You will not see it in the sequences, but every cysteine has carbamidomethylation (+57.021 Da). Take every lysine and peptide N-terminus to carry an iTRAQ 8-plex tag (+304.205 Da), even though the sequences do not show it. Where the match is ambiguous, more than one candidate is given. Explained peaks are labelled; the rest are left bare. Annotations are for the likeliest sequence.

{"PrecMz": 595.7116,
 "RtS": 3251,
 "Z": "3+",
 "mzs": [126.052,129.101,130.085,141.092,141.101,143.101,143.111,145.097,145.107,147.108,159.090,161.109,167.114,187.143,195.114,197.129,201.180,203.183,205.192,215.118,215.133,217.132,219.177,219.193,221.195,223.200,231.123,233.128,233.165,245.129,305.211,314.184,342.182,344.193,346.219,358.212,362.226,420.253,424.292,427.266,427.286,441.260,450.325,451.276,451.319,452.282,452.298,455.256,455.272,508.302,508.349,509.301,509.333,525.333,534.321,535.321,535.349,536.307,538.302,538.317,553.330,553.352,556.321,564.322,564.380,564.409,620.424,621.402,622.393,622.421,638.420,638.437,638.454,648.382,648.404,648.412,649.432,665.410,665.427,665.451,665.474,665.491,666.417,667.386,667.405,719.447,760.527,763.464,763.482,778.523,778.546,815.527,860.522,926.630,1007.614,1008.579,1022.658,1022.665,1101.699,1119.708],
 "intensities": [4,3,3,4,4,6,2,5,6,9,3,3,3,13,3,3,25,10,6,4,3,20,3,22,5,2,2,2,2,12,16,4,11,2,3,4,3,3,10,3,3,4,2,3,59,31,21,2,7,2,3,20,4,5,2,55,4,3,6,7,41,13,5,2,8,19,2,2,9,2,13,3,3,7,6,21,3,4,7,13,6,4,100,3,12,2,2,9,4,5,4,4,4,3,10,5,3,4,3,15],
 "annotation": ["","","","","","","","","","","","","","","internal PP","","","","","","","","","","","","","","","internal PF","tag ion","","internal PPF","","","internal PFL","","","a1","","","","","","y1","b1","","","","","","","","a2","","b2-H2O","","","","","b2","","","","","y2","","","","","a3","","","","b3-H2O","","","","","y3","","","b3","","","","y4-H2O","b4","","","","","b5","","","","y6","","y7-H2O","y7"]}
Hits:
  FTLPPFLTLK, probability 0.99
Modified residues: only the fixed ones
Chemical formula: C74[13C]14H141N17[15N]2O19
Cleavages seen: 8 of 9
Observed mass: 1784.113 Da
Residues whose order the peaks leave open: F6-L7

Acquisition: The material is from Arachis hypogaea. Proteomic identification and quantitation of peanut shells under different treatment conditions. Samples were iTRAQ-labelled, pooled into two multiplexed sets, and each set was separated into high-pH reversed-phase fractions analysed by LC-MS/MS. Recorded for this sample: run type: fraction series; material: shell; extract: high-pH reversed-phase peptide fraction; itraq channels: mixed treatment conditions. Proteolytic enzyme: trypsin. The experiment used TripleTOF 5600 as its mass spectrometer.